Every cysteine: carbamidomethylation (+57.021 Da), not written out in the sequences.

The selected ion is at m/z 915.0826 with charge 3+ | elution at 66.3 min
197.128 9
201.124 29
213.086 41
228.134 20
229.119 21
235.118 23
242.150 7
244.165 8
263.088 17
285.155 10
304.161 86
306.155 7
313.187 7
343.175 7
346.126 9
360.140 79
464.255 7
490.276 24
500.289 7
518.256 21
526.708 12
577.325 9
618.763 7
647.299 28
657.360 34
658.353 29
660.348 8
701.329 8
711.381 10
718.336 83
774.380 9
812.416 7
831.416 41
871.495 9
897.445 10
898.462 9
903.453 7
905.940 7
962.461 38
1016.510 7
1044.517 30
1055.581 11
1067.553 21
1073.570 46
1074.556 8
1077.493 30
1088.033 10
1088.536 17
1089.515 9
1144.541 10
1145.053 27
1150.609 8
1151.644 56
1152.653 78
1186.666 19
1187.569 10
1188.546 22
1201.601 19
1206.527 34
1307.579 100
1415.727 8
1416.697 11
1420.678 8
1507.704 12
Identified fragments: y2 +ER at 304.161, y4 +VD at 518.256, y5 +E at 647.299, y6 +A at 718.336, y7 +I at 831.416, y8 +M at 962.461, y9 +D at 1077.493, y10 +E at 1206.527, y11 +T at 1307.579, y12 +I at 1420.678, y13 +S at 1507.704, b5 at 490.276, b12 2+ at 618.763, internal-APH at 306.155, internal-TED at 346.126
Proposed peptides: {"IAPHAPSEGDNM(ox)SITEDMIAEVDER": "99%"}
Elemental formula: C112H179N31O45S2; Mass error: +5.4 ppm; Explained intensity: 37%; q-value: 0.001; Protein's organism: Dreissena polymorpha; Neutral mass: 2742.226 Da; Order not fixed by the main ion series: I1-A5, P6-M12, V22-D23, E24-R25

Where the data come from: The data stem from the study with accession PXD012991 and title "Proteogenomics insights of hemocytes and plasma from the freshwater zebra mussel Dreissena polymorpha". The sample under study is from Dreissena polymorpha. The protease here was trypsin. Spectrometer: Q Exactive.